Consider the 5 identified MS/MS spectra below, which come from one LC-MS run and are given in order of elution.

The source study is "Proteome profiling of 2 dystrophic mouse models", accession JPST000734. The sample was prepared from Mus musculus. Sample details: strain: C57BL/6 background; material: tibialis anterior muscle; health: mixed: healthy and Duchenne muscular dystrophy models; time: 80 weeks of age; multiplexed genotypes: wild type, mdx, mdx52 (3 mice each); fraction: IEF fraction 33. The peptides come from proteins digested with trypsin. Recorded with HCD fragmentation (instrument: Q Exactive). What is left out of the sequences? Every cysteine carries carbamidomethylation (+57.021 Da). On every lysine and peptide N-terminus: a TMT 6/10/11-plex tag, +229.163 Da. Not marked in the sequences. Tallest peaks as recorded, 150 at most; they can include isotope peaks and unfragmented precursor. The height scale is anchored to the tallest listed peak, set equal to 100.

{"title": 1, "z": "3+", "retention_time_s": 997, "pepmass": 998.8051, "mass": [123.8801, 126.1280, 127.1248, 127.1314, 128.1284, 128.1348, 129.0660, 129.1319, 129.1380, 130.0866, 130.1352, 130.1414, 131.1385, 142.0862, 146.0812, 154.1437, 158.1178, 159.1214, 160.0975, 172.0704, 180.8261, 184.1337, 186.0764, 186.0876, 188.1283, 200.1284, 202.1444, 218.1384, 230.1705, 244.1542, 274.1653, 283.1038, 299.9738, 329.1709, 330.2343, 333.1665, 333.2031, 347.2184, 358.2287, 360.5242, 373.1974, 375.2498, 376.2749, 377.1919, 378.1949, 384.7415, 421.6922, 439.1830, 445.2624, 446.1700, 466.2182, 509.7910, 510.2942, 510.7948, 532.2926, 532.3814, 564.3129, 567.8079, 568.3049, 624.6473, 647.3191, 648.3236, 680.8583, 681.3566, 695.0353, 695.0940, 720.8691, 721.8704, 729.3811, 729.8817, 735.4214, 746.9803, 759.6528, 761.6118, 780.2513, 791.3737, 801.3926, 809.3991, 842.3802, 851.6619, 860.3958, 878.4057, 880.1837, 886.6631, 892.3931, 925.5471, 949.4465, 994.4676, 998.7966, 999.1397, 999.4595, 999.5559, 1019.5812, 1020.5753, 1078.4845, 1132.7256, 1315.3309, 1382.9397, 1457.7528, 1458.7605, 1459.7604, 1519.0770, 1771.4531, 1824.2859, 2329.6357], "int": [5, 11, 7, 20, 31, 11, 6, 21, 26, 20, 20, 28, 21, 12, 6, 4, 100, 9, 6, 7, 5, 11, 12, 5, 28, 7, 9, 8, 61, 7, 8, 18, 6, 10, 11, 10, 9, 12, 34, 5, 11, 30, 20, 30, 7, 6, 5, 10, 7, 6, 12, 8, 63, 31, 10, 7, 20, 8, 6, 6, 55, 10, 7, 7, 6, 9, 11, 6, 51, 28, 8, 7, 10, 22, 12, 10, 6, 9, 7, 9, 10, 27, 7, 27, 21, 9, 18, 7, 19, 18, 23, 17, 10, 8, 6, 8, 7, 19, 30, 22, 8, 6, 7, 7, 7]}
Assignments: 126.1280 tag reporter, 127.1248 tag reporter, 127.1314 tag reporter, 128.1284 tag reporter, 128.1348 tag reporter, 129.1319 tag reporter, 129.1380 tag reporter, 130.1352 tag reporter, 130.1414 tag reporter, 131.1385 tag reporter, 230.1705 intact tag, 330.2343 a1, 358.2287 b1, 376.2749 y1, 439.1830 internal PPED, 445.2624 b2, 510.2942 y8++, 510.7948 y8++ 13C, 532.2926 b3, 532.3814 y2, 567.8079 y9++, 568.3049 y9++ 13C, 647.3191 b4, 648.3236 b4 13C, 680.8583 y11++, 681.3566 y11++ 13C, 720.8691 y12-NH3++, 729.3811 y12++, 729.8817 y12++ 13C, 791.3737 b6, 809.3991 y13++, 860.3958 b7-H2O, 878.4057 b7, 949.4465 b8, 998.7966 precursor+++, 999.1397 precursor+++ 13C, 1019.5812 y8, 1078.4845 b9, 1457.7528 y12, 1458.7605 y12 13C, 1459.7604 y12 13C2
Leading candidate: QSSDSGSAENGQCPPEDSSAGANRK
Probability: 0.99
Also possible: none
Backbone bonds with an ion: 15 of 24
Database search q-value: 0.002

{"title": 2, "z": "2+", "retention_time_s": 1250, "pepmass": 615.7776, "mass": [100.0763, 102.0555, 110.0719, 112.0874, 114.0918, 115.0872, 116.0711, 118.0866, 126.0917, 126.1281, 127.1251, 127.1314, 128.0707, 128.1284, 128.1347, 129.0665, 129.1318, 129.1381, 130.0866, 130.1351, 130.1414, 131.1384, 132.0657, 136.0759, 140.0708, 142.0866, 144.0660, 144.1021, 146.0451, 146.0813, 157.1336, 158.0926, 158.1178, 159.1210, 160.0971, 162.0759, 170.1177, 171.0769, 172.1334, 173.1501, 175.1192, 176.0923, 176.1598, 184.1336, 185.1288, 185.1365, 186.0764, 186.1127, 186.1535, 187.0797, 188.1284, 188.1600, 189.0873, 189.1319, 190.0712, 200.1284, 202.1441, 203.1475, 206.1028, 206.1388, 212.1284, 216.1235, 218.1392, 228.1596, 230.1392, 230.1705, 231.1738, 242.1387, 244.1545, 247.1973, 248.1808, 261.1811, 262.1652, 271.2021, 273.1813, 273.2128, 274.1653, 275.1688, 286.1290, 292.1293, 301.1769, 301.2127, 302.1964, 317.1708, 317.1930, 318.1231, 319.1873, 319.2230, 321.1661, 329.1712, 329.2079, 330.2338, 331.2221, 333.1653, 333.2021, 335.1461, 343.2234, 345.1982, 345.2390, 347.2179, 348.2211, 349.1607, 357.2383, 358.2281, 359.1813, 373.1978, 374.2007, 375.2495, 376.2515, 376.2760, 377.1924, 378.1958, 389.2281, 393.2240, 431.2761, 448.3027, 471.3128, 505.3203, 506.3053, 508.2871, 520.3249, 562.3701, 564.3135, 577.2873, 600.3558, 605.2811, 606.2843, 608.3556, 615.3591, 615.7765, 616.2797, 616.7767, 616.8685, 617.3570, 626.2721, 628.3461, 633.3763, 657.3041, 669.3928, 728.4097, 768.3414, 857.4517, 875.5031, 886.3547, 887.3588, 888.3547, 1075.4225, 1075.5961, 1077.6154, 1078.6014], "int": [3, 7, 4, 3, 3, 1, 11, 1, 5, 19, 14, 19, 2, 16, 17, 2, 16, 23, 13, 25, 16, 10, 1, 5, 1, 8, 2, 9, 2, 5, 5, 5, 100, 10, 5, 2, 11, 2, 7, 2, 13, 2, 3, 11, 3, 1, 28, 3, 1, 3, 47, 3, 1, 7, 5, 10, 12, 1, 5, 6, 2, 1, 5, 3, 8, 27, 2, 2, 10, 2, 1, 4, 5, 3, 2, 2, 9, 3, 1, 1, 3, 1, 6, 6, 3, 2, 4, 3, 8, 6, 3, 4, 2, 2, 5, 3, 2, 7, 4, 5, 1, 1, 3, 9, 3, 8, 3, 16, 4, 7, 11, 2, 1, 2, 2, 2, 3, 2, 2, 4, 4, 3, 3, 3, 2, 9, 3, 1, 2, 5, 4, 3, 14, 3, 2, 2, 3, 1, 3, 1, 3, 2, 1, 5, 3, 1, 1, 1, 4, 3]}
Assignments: 102.0555 immonium E, 112.0874 immonium R-NH3, 126.1281 tag reporter, 127.1251 tag reporter, 127.1314 tag reporter, 128.1284 tag reporter, 128.1347 tag reporter, 129.1318 tag reporter, 129.1381 tag reporter, 130.1351 tag reporter, 130.1414 tag reporter, 131.1384 tag reporter, 136.0759 immonium Y, 158.0926 y1-NH3, 175.1192 y1, 230.1705 intact tag, 231.1738 intact tag 13C, 318.1231 y2-NH3, 335.1461 y2, 345.1982 b1, 577.2873 a3, 605.2811 b3, 606.2843 b3 13C, 615.7765 precursor++, 616.2797 precursor++ 13C, 616.7767 precursor++ 13C2, 626.2721 y4, 768.3414 b4, 886.3547 y6, 887.3588 y6 13C, 888.3547 y6 13C2
Leading candidate: DMEYQCR
Probability: 0.90
Also possible: none
Backbone bonds with an ion: 5 of 6
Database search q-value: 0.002

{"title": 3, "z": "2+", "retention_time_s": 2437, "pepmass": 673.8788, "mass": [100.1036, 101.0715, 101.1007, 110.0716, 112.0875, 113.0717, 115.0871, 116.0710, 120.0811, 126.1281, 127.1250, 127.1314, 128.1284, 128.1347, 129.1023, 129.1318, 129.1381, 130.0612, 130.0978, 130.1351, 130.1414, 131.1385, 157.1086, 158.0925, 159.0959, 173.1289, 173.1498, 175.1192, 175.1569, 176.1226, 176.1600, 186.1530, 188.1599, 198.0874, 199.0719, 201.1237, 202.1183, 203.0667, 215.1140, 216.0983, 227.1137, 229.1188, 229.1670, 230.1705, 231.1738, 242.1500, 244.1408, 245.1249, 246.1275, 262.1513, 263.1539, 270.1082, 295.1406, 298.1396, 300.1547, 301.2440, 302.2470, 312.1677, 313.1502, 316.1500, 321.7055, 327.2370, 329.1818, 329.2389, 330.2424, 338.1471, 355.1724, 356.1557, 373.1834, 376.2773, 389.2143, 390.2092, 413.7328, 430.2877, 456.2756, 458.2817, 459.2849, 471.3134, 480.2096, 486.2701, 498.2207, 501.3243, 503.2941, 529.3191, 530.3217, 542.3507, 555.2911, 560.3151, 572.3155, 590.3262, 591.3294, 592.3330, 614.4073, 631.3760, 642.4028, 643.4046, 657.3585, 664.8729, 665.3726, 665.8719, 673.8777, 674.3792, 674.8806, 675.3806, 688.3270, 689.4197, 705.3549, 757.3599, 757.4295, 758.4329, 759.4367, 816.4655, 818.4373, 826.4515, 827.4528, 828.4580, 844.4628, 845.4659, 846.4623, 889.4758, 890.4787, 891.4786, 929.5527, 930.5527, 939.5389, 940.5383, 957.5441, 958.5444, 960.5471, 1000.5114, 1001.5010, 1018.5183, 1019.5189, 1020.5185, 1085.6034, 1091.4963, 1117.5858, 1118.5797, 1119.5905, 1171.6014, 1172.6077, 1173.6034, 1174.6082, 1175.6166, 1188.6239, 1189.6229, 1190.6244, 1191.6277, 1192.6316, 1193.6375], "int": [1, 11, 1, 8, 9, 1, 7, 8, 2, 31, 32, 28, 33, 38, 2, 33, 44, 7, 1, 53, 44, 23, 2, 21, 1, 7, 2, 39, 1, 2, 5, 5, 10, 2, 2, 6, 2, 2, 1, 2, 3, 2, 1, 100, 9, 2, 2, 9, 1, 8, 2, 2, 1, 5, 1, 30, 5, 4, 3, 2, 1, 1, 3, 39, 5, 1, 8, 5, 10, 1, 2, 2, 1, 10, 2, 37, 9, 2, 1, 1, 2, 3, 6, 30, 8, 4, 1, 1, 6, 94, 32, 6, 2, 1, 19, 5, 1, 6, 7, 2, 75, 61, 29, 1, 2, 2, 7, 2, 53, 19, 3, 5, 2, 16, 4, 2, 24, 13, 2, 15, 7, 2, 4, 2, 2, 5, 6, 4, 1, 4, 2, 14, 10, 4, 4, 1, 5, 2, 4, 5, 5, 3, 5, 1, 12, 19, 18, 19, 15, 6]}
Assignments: 101.0715 immonium Q, 112.0875 immonium R-NH3, 126.1281 tag reporter, 127.1250 tag reporter, 127.1314 tag reporter, 128.1284 tag reporter, 128.1347 tag reporter, 129.1318 tag reporter, 129.1381 tag reporter, 130.1351 tag reporter, 130.1414 tag reporter, 131.1385 tag reporter, 157.1086 y1-H2O, 158.0925 y1-NH3, 159.0959 y1-NH3 13C, 173.1289 internal SL-CO, 175.1192 y1, 176.1226 y1 13C, 198.0874 internal QS-H2O, 201.1237 internal SL, 203.0667 internal DS, 216.0983 internal QS, 229.1188 internal LD, 230.1705 intact tag, 231.1738 intact tag 13C, 242.1500 internal LQ, 244.1408 y2-H2O, 245.1249 y2-NH3, 246.1275 y2-NH3 13C, 262.1513 y2, 263.1539 y2 13C, 298.1396 internal LDS-H2O, 300.1547 internal ALD, 301.2440 a1, 302.2470 a1 13C, 316.1500 internal LDS, 329.1818 internal SLQ, 329.2389 b1, 330.2424 b1 13C, 373.1834 y3-NH3, 390.2092 y3, 430.2877 a2, 458.2817 b2, 459.2849 b2 13C, 486.2701 y4-NH3, 501.3243 a3, 503.2941 y4, 529.3191 b3, 530.3217 b3 13C, 572.3155 y5-H2O, 590.3262 y5, 591.3294 y5 13C, 592.3330 y5 13C2, 614.4073 a4, 642.4028 b4, 643.4046 b4 13C, 664.8729 precursor-H2O++, 665.3726 precursor-H2O++ 13C, 665.8719 precursor-H2O++ 13C2, 673.8777 precursor++, 674.3792 precursor++ 13C, 674.8806 precursor++ 13C2, 675.3806 precursor++ 13C3, 688.3270 y6-NH3, 705.3549 y6, 757.4295 b5, 758.4329 b5 13C, 759.4367 b5 13C2, 816.4655 a6, 818.4373 y7, 826.4515 b6-H2O, 827.4528 b6-H2O 13C, 828.4580 b6-H2O 13C2, 844.4628 b6, 845.4659 b6 13C, 846.4623 b6 13C2, 889.4758 y8, 890.4787 y8 13C, 891.4786 y8 13C2, 929.5527 a7, 930.5527 a7 13C, 939.5389 b7-H2O, 957.5441 b7, 958.5444 b7 13C, 1000.5114 y9-H2O, 1018.5183 y9, 1019.5189 y9 13C, 1020.5185 y9 13C2, 1085.6034 b8
Leading candidate: VEALDSLQSR
Probability: 0.99
Also possible: none
Backbone bonds with an ion: 9 of 9
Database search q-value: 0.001

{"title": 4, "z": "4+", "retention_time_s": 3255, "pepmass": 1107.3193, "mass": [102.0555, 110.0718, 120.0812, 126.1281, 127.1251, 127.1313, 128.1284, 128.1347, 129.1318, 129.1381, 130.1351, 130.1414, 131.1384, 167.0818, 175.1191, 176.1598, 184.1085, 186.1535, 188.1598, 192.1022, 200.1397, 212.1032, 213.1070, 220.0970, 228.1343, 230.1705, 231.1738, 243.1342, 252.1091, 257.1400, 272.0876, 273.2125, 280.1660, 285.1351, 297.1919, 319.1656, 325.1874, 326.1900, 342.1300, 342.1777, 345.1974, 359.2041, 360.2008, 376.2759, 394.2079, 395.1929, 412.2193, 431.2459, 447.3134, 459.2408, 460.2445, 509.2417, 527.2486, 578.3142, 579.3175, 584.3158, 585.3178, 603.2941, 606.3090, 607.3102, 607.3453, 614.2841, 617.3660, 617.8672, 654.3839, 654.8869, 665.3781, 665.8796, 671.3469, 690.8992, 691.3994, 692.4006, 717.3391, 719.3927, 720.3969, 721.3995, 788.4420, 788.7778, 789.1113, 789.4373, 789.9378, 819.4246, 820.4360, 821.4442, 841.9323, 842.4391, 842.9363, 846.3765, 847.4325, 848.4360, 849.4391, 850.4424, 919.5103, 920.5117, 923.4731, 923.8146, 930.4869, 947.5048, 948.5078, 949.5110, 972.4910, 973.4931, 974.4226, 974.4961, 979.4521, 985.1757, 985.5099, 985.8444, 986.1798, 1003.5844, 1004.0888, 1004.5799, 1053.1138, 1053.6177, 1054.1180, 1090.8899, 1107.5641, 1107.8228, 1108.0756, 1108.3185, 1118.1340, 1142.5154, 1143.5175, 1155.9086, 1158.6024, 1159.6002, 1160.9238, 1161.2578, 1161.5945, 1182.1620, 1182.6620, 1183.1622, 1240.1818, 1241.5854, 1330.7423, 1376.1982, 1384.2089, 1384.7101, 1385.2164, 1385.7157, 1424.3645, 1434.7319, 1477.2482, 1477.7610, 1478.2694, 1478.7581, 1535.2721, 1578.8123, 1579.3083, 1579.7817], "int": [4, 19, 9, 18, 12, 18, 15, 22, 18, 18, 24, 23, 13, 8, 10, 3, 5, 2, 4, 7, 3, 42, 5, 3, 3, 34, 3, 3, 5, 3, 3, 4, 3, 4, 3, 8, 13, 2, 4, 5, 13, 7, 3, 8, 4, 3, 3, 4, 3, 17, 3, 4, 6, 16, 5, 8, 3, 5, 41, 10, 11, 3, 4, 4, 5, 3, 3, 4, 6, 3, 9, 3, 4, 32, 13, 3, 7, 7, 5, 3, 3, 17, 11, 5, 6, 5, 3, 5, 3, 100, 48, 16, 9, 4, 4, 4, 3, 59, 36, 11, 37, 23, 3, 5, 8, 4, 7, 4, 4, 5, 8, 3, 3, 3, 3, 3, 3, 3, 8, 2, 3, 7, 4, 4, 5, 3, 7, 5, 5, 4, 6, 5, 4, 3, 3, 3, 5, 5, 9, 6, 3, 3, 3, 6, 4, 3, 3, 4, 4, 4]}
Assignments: 102.0555 immonium E, 120.0812 immonium F, 126.1281 tag reporter, 127.1251 tag reporter, 127.1313 tag reporter, 128.1284 tag reporter, 128.1347 tag reporter, 129.1318 tag reporter, 129.1381 tag reporter, 130.1351 tag reporter, 130.1414 tag reporter, 131.1384 tag reporter, 175.1191 y1, 184.1085 internal PN-CO, 200.1397 internal NL-CO, 212.1032 internal PN, 213.1070 internal PN 13C, 228.1343 internal NL, 230.1705 intact tag, 231.1738 intact tag 13C, 243.1342 internal LE, 325.1874 internal PNL, 326.1900 internal PNL 13C, 342.1777 y3-NH3, 345.1974 b1, 359.2041 y3, 412.2193 internal PNLS, 431.2459 a2, 459.2408 b2, 460.2445 b2 13C, 527.2486 internal PNLSD, 578.3142 a3, 579.3175 a3 13C, 584.3158 y5, 585.3178 y5 13C, 606.3090 b3, 607.3102 b3 13C, 665.3781 y10++, 665.8796 y10++ 13C, 671.3469 y6, 691.3994 a4, 692.4006 a4 13C, 719.3927 b4, 720.3969 b4 13C, 721.3995 b4 13C2, 788.4420 y17+++, 788.7778 y17+++ 13C, 789.1113 y17+++ 13C2, 820.4360 a5, 821.4442 a5 13C, 848.4360 b5, 849.4391 b5 13C, 850.4424 b5 13C2, 919.5103 a6, 920.5117 a6 13C, 947.5048 b6, 948.5078 b6 13C, 949.5110 b6 13C2, 972.4910 y9, 973.4931 y9 13C, 974.4961 y9 13C2, 985.1757 y22+++, 985.5099 y22+++ 13C, 985.8444 y22+++ 13C2, 986.1798 y22+++ 13C3, 1003.5844 y14++, 1004.0888 y14++ 13C, 1053.1138 y15++, 1053.6177 y15++ 13C, 1054.1180 y15++ 13C2, 1158.6024 b8, 1159.6002 b8 13C, 1182.1620 y17++, 1182.6620 y17++ 13C, 1183.1622 y17++ 13C2, 1384.2089 y20++, 1384.7101 y20++ 13C, 1385.2164 y20++ 13C2, 1385.7157 y20++ 13C3
Leading candidate: DNFLEVPNLSDSVCEDEEVKATFKPGFSPQPSR
Probability: 0.99
Also possible: none
Backbone bonds with an ion: 18 of 32
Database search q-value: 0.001

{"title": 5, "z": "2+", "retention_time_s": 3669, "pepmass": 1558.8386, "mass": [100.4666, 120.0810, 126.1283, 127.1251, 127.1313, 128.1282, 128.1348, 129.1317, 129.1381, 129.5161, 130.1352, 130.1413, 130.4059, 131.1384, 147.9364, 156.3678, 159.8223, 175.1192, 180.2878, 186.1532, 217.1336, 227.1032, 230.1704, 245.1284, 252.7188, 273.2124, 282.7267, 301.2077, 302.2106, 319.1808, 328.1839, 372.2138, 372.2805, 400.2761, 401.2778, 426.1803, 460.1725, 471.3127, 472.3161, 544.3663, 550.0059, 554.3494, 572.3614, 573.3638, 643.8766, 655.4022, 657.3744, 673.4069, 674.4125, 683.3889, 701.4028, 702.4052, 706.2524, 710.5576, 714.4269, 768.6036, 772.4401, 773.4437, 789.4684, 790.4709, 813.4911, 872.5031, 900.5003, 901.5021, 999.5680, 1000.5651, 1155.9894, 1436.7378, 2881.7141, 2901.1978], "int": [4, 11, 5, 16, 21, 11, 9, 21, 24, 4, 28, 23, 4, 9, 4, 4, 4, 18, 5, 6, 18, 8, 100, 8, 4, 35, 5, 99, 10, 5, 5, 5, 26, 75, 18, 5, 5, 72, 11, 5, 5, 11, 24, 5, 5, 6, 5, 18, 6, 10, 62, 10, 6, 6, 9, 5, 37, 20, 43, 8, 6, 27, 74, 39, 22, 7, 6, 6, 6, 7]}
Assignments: 120.0810 immonium F, 126.1283 tag reporter, 127.1251 tag reporter, 127.1313 tag reporter, 128.1282 tag reporter, 128.1348 tag reporter, 129.1317 tag reporter, 129.1381 tag reporter, 130.1352 tag reporter, 130.1413 tag reporter, 131.1384 tag reporter, 175.1192 y1, 217.1336 internal PF-CO, 227.1032 internal PE, 230.1704 intact tag, 245.1284 internal PF, 273.2124 a1, 301.2077 b1, 302.2106 b1 13C, 372.2805 a2, 400.2761 b2, 401.2778 b2 13C, 471.3127 b3, 472.3161 b3 13C, 544.3663 a4, 554.3494 b4-H2O, 572.3614 b4, 573.3638 b4 13C, 673.4069 a5, 674.4125 a5 13C, 683.3889 b5-H2O, 701.4028 b5, 702.4052 b5 13C, 714.4269 y8, 772.4401 b6, 773.4437 b6 13C, 813.4911 y9, 872.5031 a7, 900.5003 b7, 901.5021 b7 13C, 999.5680 b8, 1000.5651 b8 13C
Leading candidate: AVATEAQVPFLAM[Oxidation]AGPEFVEVIGGLGAAR
Probability: 0.90
Also possible: none
Backbone bonds with an ion: 11 of 28
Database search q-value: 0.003